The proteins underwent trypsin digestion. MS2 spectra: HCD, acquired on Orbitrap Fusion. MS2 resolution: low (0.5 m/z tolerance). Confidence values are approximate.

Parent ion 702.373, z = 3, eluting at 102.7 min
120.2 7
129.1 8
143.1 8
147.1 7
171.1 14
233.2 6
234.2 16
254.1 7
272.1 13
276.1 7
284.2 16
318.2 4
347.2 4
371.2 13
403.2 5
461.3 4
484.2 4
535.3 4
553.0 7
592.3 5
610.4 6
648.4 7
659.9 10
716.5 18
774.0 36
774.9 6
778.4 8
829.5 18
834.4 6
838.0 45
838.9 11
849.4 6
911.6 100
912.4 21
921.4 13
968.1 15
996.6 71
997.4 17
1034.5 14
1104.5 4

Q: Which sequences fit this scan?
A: IGIFQDLVDRVAGEMNLSK
Certainty: 99%

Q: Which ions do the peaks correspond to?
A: 911.6 y16 2+, 996.6 y18 2+, 838.0 y15 2+, 774.0 y14 2+, 716.5 y13 2+, 284.2 b3, 234.2 y2, 968.1 y17 2+, 171.1 b2, 659.9 y12 2+, 778.4 y7, 129.1 y1-H2O, 143.1 a2, 147.1 y1, 120.2 immonium F, 849.4 y8, 610.4 y11 2+, 592.3 y5, 403.2 a4, 347.2 y3, 1104.5 y10, 461.3 y4

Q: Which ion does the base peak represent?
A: That peak, m/z 911.6, is y16 2+: the last 16 residues (FQDLVDRVAGEMNLSK), charge 2+.

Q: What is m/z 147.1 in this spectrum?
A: m/z: 147.1 | Ion: y1 | Description: the last residue (K), charge 1+

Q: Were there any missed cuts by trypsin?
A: 1, on the C-terminal side of R10.

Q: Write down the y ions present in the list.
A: y1, y2, y3, y4, y5, y7, y8, y10, y11, y12, y13, y14, y15, y16, y17 and y18.